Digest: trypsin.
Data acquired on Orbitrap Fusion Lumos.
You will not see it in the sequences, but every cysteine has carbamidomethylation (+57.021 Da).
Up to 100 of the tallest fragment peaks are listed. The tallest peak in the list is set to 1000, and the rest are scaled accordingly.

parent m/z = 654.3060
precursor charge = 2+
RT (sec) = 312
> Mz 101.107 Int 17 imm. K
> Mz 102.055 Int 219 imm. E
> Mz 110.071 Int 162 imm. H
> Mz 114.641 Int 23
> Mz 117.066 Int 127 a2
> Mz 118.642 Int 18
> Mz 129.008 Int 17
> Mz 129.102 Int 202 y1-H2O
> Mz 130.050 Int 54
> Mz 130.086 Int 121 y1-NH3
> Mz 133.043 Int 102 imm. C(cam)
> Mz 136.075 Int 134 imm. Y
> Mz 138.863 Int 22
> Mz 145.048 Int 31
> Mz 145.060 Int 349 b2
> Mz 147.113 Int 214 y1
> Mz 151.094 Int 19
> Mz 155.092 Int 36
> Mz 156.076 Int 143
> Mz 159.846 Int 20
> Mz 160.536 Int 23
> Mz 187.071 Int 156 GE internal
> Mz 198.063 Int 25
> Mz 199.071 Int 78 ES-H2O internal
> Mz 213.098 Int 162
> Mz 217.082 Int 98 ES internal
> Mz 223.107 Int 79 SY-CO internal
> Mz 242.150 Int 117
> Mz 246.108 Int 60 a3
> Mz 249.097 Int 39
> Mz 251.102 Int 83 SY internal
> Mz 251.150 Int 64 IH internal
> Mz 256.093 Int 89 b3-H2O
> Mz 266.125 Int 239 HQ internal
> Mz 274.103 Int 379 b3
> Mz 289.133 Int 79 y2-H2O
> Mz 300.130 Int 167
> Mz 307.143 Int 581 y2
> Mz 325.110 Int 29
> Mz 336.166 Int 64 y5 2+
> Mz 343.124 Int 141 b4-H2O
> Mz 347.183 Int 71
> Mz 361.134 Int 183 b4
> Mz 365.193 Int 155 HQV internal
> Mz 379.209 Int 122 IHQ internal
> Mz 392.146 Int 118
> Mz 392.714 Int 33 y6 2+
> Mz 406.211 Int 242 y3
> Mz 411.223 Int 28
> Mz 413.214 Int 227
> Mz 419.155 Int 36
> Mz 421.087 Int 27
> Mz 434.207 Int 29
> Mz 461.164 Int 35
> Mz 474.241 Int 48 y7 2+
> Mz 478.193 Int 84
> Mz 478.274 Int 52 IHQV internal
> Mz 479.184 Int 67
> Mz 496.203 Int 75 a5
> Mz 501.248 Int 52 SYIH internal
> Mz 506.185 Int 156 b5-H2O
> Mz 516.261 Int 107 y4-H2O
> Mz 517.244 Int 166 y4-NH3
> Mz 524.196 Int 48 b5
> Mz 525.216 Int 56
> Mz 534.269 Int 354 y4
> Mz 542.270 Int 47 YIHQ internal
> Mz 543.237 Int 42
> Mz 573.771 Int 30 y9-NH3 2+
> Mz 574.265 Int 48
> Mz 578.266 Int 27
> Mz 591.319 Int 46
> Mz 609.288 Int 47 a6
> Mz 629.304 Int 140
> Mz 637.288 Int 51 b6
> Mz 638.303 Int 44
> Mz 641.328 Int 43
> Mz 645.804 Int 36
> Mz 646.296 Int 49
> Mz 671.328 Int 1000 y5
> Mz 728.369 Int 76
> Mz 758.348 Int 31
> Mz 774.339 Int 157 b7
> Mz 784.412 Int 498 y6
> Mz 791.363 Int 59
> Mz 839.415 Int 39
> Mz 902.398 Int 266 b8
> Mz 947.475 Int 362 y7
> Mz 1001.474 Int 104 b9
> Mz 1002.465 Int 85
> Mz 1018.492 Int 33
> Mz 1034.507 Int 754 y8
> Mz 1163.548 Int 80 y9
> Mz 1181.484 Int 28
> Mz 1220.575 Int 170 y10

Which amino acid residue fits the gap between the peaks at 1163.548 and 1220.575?
A gap of 57.027 fits glycine (G), residue mass 57.021.

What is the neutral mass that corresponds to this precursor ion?
1306.597 Da, i.e. (m/z − 1.00728) × 2.

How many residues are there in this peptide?
Residue count: 11.

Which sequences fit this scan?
{"SGESYIHQVCK": 0.99}